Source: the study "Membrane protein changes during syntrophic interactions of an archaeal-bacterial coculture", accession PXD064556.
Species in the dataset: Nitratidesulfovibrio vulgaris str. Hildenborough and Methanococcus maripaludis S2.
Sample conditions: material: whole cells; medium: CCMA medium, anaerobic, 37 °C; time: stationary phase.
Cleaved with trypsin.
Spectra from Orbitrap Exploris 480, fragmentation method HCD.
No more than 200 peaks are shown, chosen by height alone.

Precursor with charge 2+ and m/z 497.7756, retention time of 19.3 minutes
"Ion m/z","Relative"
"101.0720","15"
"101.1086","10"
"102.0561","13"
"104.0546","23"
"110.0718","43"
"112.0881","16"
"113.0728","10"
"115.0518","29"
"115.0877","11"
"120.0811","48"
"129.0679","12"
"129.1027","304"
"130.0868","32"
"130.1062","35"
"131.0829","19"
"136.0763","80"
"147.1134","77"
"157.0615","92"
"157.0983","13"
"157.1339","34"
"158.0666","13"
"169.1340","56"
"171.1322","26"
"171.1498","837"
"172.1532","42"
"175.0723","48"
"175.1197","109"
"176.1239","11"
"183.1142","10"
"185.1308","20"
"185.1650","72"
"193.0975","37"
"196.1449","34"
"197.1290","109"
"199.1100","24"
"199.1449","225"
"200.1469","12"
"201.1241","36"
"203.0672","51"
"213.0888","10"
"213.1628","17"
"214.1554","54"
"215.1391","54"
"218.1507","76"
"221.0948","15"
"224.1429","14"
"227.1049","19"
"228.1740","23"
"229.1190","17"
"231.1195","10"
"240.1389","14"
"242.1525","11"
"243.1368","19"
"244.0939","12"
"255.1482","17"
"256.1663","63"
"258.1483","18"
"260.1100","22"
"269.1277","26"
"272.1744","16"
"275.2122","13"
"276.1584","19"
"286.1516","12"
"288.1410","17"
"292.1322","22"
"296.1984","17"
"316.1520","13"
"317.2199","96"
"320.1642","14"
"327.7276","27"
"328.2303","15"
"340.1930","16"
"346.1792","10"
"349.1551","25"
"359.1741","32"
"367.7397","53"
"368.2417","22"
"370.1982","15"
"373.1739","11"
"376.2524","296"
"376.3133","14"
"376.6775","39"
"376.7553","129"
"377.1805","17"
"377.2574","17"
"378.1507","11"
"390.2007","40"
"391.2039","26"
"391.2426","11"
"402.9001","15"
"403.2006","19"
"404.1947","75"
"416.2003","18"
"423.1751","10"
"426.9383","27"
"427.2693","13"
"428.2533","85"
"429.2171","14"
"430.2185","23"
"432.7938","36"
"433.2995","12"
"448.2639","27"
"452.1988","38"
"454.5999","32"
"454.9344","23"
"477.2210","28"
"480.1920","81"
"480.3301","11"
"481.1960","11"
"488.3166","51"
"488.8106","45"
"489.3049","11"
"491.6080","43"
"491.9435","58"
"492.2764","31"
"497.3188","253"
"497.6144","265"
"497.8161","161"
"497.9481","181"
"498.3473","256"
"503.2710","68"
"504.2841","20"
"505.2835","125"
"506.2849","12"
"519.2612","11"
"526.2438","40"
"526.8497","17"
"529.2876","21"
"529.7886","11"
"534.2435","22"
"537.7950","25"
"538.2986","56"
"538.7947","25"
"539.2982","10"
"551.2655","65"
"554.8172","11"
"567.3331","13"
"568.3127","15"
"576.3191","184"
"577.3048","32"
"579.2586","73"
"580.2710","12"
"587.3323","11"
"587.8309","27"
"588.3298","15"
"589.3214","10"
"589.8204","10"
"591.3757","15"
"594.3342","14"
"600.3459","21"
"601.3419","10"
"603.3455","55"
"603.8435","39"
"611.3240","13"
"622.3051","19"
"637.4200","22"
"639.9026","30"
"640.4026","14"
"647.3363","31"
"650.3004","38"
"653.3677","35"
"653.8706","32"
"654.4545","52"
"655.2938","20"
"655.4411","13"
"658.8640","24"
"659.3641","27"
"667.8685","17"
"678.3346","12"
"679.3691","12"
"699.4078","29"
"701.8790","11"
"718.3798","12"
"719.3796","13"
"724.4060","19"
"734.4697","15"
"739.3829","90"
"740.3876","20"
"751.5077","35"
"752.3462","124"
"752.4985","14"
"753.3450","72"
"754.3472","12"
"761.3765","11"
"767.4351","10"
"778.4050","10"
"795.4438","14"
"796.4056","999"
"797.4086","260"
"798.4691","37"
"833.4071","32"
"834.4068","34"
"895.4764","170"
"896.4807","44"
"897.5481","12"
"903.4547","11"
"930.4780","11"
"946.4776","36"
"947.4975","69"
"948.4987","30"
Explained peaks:
* 101.0720 = int. AG-28
* 101.1086 = imm K
* 104.0546 = imm M
* 129.0679 = int. AG
* 129.1027 = y1-18
* 130.0868 = y1-17
* 130.1062 = y1-18 13C
* 136.0763 = imm Y
* 147.1134 = y1
* 157.0983 = int. VG
* 171.1498 = a2
* 172.1532 = a2 13C
* 193.0975 = int. GY-28
* 199.1449 = b2
* 200.1469 = b2 13C
* 201.1241 = y2-17
* 218.1507 = y2
* 221.0948 = int. GY
* 228.1740 = a3
* 256.1663 = b3
* 288.1410 = int. GMV
* 292.1322 = int. GYA
* 317.2199 = y3
* 320.1642 = int. VGY
* 349.1551 = int. GYAG
* 359.1741 = int. AGMV
* 370.1982 = y7^2
* 448.2639 = y4
* 505.2835 = y5
* 506.2849 = y5 13C
* 576.3191 = y6
* 678.3346 = b7
* 739.3829 = y7
* 740.3876 = y7 13C
* 796.4056 = y8
* 797.4086 = y8 13C
* 895.4764 = y9
* 896.4807 = y9 13C
Best candidate: VVGYAGMVAK
Confidence: almost certain
Modifications: none
Molecular formula: C45H75N11O12S
Monoisotopic mass: 993.5317 Da
Mass error: +4.9 ppm
Explained intensity: 41%
Cleavages seen: 9 of 9
Protein's organism: Nitratidesulfovibrio vulgaris